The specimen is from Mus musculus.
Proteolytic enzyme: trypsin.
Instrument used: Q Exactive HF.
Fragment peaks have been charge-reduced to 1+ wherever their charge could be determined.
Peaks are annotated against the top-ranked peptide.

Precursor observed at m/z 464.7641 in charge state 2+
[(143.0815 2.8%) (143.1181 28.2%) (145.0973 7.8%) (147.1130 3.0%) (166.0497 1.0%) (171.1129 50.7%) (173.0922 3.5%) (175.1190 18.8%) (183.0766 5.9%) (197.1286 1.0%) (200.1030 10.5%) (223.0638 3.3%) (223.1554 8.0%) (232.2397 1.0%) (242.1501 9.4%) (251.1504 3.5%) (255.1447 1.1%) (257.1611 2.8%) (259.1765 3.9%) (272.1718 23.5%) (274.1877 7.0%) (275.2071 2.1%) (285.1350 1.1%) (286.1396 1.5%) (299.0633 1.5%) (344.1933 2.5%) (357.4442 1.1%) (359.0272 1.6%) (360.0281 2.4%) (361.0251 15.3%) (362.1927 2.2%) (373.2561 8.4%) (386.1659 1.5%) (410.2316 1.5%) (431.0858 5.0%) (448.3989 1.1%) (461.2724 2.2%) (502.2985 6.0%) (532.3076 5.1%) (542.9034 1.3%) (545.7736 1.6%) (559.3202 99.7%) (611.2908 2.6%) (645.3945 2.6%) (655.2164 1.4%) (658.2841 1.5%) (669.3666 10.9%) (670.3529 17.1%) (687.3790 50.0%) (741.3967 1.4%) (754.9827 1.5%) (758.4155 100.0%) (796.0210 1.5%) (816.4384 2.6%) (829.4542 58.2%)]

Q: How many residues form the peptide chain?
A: Peptide length = 9 residues.

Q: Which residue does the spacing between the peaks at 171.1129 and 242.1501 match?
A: Spacing 71.0372 -> alanine (A), residue mass 71.0371.

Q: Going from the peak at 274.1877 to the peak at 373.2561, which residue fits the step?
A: Measured gap 99.0684 versus residue mass 99.0684: a match to valine (V).

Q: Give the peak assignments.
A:
175.1190,y1 +R
274.1877,y2 +V
373.2561,y3 +V
502.2985,y4 +E
559.3202,y5 +G
687.3790,y6 +Q
344.1933,y6^2+
758.4155,y7 +A
829.4542,y8 +A
171.1129,b2 +VA
242.1501,b3 +A
257.1611,y2-NH3
669.3666,y6-H2O
670.3529,y6-NH3
741.3967,y7-NH3
143.1181,a2
143.0815,internal-AA
200.1030,internal-AQ
286.1396,internal-GEV
386.1659,internal-AQGE

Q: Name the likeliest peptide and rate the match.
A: VAAQGEVVR (99%)

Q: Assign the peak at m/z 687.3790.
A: At m/z 687.3790 the ion is y6, which denotes the last 6 residues (QGEVVR), charge 1+.

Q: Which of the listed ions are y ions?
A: y1, y2, y3, y4, y5, y6, y7 and y8.